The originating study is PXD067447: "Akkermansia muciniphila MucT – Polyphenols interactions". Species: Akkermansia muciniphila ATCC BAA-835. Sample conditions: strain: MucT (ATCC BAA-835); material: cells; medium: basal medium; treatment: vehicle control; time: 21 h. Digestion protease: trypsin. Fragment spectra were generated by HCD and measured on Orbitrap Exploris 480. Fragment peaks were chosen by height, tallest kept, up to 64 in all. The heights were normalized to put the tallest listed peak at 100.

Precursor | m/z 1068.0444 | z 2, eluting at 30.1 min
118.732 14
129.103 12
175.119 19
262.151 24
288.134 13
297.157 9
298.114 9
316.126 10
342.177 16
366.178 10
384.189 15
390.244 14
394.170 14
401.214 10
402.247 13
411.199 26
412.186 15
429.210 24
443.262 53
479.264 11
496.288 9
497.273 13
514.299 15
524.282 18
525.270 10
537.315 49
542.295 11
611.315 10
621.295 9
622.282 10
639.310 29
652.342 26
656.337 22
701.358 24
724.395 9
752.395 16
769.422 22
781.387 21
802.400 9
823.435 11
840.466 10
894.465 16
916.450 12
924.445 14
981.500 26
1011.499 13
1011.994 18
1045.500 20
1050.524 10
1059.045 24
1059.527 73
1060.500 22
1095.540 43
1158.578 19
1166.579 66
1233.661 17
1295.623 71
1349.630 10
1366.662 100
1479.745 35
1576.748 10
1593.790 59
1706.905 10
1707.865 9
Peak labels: 175.119 [y(1) +R], 262.151 [y(2) +S], 390.244 [y(3) +K], 537.315 [y(4) +F], 652.342 [y(5) +D], 781.387 [y(6) +E], 894.465 [y(7) +L], 981.500 [y(8) +S], 1095.540 [y(9) +N], 1166.579 [y(10) +A], 1295.623 [y(11) +E], 1366.662 [y(12) +A], 1479.745 [y(13) +L], 1593.790 [y(14) +N], 1011.499 [y(19)^2], 342.177 [b(4)], 429.210 [b(5) +S], 542.295 [b(6) +I], 656.337 [b(7) +N], 769.422 [b(8) +L], 840.466 [b(9) +A], 1349.630 [y(12)-17], 411.199 [b(5)-18], 412.186 [b(5)-17], 524.282 [b(6)-18], 525.270 [b(6)-17], 639.310 [b(7)-17], 752.395 [b(8)-17], 823.435 [b(9)-17], 401.214 [a(5)], 514.299 [a(6)], 1059.045 [prec-18^2], 1059.527 [prec-17^2], 316.126 [internal-GGNS], 1011.994 [y(19)^2 isotope]
Peptide call: IGGNSINLAEANSLEDFKSR
Estimated probability: 99%
Next best: none in contention
Modified residues: none; Chemical formula: C90H147N27O33; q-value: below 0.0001; Protein match: Glycoside hydrolase family 31 (Amuc_1008, B2UQU9); Location: 772-791; Organism: Akkermansia muciniphila